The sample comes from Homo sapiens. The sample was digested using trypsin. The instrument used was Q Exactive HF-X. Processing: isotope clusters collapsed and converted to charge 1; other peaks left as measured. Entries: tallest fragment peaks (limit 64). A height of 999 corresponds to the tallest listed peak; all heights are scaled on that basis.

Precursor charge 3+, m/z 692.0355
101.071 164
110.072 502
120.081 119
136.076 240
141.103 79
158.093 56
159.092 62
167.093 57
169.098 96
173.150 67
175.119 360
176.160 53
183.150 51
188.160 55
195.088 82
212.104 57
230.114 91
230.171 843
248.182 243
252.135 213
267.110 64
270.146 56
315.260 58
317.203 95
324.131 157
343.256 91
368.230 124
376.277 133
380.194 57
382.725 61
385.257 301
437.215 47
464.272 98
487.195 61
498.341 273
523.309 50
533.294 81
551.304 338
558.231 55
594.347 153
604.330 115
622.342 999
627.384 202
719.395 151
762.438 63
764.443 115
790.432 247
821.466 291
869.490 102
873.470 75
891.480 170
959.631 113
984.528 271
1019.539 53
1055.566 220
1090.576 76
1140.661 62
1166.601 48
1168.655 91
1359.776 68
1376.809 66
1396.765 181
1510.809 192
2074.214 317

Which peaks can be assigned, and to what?
y1 = 175.119, y3 = 385.257, y4 = 498.341, y5 = 627.384, y6 = 764.443, y6++ = 382.725, y7 = 821.466, y8 = 984.528, y9 = 1055.566, b1 = 317.203, b2 = 464.272, b3 = 551.304, b4 = 622.342, b5 = 719.395, b6 = 790.432, b7 = 891.480, b8 = 1019.539, b9 = 1090.576, y1-NH3 = 158.093, y3-NH3 = 368.230, y10-NH3 = 1166.601, b3-H2O = 533.294, b4-H2O = 604.330, b7-H2O = 873.470, a3 = 523.309, a4 = 594.347, a6 = 762.438, internal-AP-CO = 141.103, internal-GH-CO = 167.093, internal-AP = 169.098, internal-GH = 195.088, internal-TQ-H2O = 212.104, internal-TQ = 230.114, internal-PAT-H2O = 252.135, internal-HE = 267.110, internal-PAT = 270.146, internal-GHE = 324.131, internal-HEI = 380.194, internal-GHEI = 437.215, internal-YGHE = 487.195, immonium Q = 101.071, immonium H = 110.072, immonium F = 120.081, immonium Y = 136.076, tag ion = 230.171

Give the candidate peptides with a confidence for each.
(+229.16)-SFSAPATQAYGHEIPLR [0.99]

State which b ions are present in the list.
b1, b2, b3, b4, b5, b6, b7, b8 and b9.

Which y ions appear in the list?
y1, y3, y4, y5, y6, y7, y8 and y9.